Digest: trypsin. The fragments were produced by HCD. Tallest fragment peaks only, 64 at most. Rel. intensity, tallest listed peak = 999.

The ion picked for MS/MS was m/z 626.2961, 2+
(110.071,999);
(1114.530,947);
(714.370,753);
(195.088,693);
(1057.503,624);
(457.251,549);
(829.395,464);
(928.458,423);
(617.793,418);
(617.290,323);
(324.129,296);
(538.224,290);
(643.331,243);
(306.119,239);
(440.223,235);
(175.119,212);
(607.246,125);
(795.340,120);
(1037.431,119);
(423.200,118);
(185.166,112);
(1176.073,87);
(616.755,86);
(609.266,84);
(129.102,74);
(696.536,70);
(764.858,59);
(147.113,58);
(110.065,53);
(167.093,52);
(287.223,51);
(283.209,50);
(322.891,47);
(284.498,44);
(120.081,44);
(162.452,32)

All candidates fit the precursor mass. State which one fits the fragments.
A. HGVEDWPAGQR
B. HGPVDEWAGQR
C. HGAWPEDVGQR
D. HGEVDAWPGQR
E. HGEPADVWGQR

(D)

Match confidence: confident, 99%
Peak annotations: 175.119 y1, 457.251 y4, 643.331 y5, 714.370 y6, 829.395 y7, 928.458 y8, 1057.503 y9, 1114.530 y10, 195.088 b2, 324.129 b3, 423.200 b4, 538.224 b5, 609.266 b6, 795.340 b7, 440.223 y4-NH3, 306.119 b3-H2O, 167.093 a2, 617.290 parent-H2O^2, 110.071 imm. H, 617.793 parent-H2O^2 isotope